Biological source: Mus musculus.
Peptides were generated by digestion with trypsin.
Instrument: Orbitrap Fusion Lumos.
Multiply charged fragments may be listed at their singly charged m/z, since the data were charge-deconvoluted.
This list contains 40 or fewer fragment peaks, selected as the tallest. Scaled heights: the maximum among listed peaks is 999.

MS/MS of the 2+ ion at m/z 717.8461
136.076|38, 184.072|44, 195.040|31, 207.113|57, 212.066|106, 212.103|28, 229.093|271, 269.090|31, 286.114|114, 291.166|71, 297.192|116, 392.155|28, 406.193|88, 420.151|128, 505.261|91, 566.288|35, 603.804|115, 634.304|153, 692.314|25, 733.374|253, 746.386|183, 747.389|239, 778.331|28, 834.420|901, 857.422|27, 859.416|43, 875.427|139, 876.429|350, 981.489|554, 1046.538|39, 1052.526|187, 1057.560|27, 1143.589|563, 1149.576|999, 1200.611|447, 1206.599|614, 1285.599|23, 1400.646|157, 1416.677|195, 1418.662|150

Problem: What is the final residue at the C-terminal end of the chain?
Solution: Lysine (K).

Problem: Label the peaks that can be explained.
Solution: {"212.066": "b2-NH3+", "229.093": "b2+", "269.090": "b3-NH3+", "286.114": "b3+", "291.166": "y3+", "406.193": "y4+", "505.261": "y5+", "566.288": "y11-H2O++", "603.804": "y12++", "634.304": "y6+", "733.374": "y7+", "834.420": "y8+", "981.489": "y9+", "1052.526": "y10+", "1149.576": "y11+", "1206.599": "y12+"}

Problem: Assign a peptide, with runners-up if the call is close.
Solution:
1) NNGPAFTVEVDGSK: confident

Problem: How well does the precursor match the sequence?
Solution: theoretical_mz=717.8466; error=-0.7 ppm.

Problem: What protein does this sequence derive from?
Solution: Propionyl-CoA carboxylase alpha chain, mitochondrial (Pcca, Q91ZA3), residues 572 to 585.

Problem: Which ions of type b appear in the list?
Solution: b2 and b3.

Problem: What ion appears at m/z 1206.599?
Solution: The peak at m/z 1206.599 is the ion y12+, which here means the last 12 residues (GPAFTVEVDGSK), charge 1+.